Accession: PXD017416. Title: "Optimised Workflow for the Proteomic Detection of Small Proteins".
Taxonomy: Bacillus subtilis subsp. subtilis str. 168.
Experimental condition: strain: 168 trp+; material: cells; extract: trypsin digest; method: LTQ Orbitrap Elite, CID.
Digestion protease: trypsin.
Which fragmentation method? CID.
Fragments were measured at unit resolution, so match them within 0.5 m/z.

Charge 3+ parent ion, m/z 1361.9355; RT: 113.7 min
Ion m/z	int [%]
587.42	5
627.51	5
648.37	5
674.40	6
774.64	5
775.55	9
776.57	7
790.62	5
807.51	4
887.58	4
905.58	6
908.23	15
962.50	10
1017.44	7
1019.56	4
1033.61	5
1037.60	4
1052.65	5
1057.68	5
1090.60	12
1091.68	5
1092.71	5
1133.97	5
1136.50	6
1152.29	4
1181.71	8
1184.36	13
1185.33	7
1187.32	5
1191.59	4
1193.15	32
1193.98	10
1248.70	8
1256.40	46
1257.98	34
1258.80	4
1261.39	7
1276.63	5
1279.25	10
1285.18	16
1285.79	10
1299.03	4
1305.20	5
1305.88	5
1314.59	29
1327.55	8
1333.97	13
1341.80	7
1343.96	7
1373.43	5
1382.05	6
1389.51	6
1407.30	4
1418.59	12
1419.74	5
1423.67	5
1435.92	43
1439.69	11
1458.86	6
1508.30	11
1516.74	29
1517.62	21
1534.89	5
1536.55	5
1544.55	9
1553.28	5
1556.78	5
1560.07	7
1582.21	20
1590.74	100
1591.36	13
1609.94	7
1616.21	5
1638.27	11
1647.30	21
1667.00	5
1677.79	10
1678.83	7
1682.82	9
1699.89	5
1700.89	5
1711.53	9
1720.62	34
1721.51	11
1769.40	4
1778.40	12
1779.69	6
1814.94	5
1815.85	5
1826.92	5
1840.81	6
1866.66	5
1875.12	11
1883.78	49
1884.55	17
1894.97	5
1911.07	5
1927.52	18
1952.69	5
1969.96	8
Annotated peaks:
908.23  y(18)++
962.50  y(9)
1033.61  y(10)
1090.60  y(11)
1091.68  y(11) isotope
1191.59  y(12)
1193.15  y(25)++
1248.70  y(26)-H2O++
1257.98  y(26)++
1285.18  y(37)+++
1333.97  b(25)++
1418.59  y(14)
1419.74  y(14) isotope
1439.69  b(12)-H2O
1516.74  y(30)++ or y(15)-NH3
1590.74  y(16)
1677.79  y(17)
1678.83  y(17) isotope
1699.89  b(14)
1700.89  b(14) isotope
1711.53  y(33)-H2O++
1720.62  y(33)++
1814.94  y(18)
1815.85  y(18) isotope
1883.78  y(36)++
Best hit: C(+57.02)ASPNDFIFYNQLEGGNGSVVHSGDNLTGAGEGDDENVK
Confidence in the match: 0.90
Other candidates: -
Mods: carbamidomethylation on C1 | Formula: C171H255N49O66S | Precursor mass error: +0.5 ppm | Bond coverage: 13 of 38 | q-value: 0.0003 | Source protein: General stress protein 16U (yceD, P80875) | Position in protein: 55-93 | Taxon: Bacillus subtilis | Measured neutral mass: 4082.785 Da